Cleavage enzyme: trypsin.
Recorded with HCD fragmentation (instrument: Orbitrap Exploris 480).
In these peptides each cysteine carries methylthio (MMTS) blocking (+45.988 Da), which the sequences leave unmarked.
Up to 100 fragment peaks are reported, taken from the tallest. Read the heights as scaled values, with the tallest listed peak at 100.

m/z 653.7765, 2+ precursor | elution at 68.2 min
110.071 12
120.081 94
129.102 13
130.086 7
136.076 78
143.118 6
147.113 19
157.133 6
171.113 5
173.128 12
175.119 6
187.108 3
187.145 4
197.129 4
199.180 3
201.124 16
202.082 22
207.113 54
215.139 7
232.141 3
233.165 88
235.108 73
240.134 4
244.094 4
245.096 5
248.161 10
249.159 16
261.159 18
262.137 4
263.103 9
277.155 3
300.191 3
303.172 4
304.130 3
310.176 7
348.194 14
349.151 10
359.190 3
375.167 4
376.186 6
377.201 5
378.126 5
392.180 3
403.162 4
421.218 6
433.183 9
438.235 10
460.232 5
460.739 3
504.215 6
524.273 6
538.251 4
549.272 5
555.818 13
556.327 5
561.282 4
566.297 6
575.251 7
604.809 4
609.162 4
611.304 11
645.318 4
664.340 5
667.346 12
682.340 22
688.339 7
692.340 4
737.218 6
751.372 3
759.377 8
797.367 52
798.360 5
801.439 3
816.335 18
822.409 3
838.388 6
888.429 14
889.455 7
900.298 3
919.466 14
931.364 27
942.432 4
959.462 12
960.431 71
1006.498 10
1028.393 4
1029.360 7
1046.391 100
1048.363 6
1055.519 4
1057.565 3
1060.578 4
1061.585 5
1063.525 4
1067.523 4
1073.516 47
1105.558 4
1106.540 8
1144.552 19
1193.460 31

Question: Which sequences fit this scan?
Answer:
1. LFDDCTQQYK (confidence 0.99)

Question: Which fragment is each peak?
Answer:
120.08 → imm(F)
129.10 → y1-H2O+
130.09 → y1-NH3+
136.08 → imm(Y)
147.11 → y1+
233.17 → a2+
261.16 → b2+
263.10 → internal FD
310.18 → y2+
348.19 → a3+
376.19 → b3+
378.13 → internal FDD
438.24 → y3+
549.27 → y4-NH3+
566.30 → y4+
667.35 → y5+
816.34 → y6+
931.36 → y7+
1029.36 → y8-NH3+
1046.39 → y8+
1193.46 → y9+
Probably co-isolated: YALYDASFETK (2+), giving b2+ 235.11, y2+ 248.16, y3+ 377.20, y4+ 524.27, y5+ 611.30, y6+ 682.34, y7+ 797.37, y8+ 960.43, y9+ 1073.52, y10+ 1144.55